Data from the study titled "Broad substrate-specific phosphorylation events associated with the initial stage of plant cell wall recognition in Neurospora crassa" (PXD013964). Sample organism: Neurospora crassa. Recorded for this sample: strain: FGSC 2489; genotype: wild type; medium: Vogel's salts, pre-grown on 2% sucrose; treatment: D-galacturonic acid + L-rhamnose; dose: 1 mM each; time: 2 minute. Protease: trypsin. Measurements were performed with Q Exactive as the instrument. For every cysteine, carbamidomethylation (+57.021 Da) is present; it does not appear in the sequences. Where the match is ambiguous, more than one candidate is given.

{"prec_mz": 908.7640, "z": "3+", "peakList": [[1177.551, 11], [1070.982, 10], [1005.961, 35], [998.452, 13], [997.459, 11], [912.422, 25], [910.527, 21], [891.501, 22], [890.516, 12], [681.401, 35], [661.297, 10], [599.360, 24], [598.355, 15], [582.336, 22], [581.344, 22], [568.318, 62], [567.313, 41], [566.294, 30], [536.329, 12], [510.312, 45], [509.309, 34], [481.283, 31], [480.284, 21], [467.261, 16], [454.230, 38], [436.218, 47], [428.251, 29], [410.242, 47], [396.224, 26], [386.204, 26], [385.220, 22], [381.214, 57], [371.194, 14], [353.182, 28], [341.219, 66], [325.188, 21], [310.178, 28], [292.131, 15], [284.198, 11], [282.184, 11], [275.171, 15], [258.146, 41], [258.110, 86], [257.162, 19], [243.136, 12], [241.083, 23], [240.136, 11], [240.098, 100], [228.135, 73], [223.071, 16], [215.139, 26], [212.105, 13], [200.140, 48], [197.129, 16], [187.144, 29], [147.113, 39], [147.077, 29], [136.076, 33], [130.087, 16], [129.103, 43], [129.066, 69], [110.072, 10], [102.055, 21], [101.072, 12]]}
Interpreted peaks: imm Q at 101.072, a1 at 102.055, imm H at 110.072, y1-H2O at 129.103, y1-NH3 at 130.087, imm Y at 136.076, y1 at 147.113, b2-H2O at 240.098, b2-NH3 at 241.083, y2-H2O at 257.162, b2 at 258.110, y2-NH3 at 258.146, y2 at 275.171, b3-H2O at 353.182, b3 at 371.194, y3-H2O at 385.220, y3-NH3 at 386.204, b4-H2O at 454.230, y4 at 566.294, b5-H2O at 567.313, int(PYERD) at 661.297, y7 at 912.422, y16-NH3²⁺ at 997.459, y16²⁺ at 1005.961, b18-H2O²⁺ at 1070.982, y19²⁺ at 1177.551
Call: EQLTLEPYERDHAMVSCVYQQK
P(correct): 90%
Precursor mass error: +0.7 ppm
Share of listed intensity explained: 41%
From protein: rRNA 2'-O-methyltransferase fibrillarin (nop-1, Q9HE26)
Neutral mass: 2723.270 Da
Residues the ladder does not order: E1-Q2, T4-E6, P7-V15, S16-V18, Y19-Q20